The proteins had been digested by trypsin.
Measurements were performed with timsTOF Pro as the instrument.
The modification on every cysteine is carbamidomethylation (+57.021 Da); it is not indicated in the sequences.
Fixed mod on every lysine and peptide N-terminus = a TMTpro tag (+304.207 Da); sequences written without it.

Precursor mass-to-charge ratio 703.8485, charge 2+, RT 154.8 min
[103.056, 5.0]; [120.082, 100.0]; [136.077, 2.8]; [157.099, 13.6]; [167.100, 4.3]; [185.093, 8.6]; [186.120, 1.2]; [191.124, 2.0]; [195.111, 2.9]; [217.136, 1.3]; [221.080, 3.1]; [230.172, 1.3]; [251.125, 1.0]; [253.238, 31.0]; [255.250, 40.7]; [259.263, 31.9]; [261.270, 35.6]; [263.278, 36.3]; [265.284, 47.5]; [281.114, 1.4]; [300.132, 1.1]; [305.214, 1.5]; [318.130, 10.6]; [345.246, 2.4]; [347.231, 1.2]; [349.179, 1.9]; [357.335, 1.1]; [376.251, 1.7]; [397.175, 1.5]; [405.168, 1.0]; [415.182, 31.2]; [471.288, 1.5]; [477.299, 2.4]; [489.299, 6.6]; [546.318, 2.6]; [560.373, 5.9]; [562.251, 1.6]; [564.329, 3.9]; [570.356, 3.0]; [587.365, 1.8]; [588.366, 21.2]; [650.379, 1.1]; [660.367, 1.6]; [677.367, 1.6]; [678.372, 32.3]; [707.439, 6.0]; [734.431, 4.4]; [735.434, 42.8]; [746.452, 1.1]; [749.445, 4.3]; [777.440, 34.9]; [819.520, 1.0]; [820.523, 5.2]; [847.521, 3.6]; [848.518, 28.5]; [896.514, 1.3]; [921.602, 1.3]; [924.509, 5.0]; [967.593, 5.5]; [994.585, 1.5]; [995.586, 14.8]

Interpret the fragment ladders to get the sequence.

Precursor record: m/z 703.8485 | charge 2+ | neutral mass 1405.682 Da.

With a proton (1.007) as the starting point, the b ladder from the N-terminus reads:
b1 376.251: +375.244 = A with the terminal +304.21
b2 477.299: +101.048 = T
b3 564.329: +87.030 = S
b4 678.372: +114.043 = N
b5 777.440: +99.068 = V
b6 924.509: +147.069 = F
End of the b ladder to MH+ - H2O: 464.17 = an unresolved gap

Result: ATSNVF[464.17], incomplete where a mass is shown.

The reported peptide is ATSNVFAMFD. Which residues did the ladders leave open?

AMFD weighs 464.173, for the gap of 464.17.
Whole peptide: calculated 1405.687 Da, measured 1405.682.

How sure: 99%
Peak annotations:
120.08,imm(F)
777.44,b_5+
678.37,b_4+
924.51,b_6+
749.45,a_5+
564.33,b_3+
546.32,b_3-H2O+
477.30,b_2+
376.25,b_1+
660.37,b_4-H2O+
305.21,cleaved tag
281.11,y_2+
896.51,a_6+
650.38,a_4+